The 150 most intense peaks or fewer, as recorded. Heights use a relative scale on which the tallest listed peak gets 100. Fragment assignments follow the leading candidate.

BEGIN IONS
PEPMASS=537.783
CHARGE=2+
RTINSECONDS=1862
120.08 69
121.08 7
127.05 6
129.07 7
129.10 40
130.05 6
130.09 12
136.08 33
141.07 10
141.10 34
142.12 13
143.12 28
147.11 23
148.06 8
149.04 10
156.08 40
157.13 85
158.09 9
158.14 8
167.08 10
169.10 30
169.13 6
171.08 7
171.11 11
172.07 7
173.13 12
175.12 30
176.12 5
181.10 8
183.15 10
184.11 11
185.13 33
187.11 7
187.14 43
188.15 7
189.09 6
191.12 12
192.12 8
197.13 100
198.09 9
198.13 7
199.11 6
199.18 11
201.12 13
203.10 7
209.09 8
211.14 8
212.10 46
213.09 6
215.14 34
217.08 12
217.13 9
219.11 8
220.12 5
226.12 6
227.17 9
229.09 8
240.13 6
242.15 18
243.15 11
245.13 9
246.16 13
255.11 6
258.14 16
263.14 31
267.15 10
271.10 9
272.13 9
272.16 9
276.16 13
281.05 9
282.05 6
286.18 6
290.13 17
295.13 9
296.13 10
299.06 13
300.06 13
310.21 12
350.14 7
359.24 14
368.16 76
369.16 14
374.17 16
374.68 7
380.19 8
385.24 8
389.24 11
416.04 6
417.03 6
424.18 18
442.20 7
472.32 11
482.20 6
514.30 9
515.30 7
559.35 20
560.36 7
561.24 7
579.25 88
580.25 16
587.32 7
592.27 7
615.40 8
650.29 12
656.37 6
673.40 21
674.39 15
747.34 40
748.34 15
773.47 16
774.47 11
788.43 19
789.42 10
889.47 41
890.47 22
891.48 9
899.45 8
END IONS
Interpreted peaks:
y(1)+	156.08
a(2)+	187.14
a(2)+ iso1	188.15
b(2)-H2O+	197.13
b(2)-H2O+ iso1	198.13
b(2)+	215.14
y(2)+	271.10
y(5)++	290.13
b(3)-H2O+	310.21
y(3)+	368.16
y(3)+ iso1	369.16
y(7)++	374.17
y(7)++ iso1	374.68
internal PAPN	380.19
internal PNPD	424.18
y(4)+	482.20
y(5)-H2O+	561.24
y(5)+	579.25
y(5)+ iso1	580.25
internal PAPNPD	592.27
y(6)+	650.29
y(7)+	747.34
y(7)+ iso1	748.34
Leading candidate: ITLPAPNPDH
P(correct): 0.99
Modified residues: none
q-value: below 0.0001
Organism: Mus musculus
Residues whose order the peaks leave open: I1-T2

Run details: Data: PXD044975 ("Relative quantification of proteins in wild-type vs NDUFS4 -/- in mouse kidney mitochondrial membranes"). Sample species: Mus musculus. Digestion protease: trypsin. For these measurements the instrument was Q Exactive HF and fragmentation was done by HCD.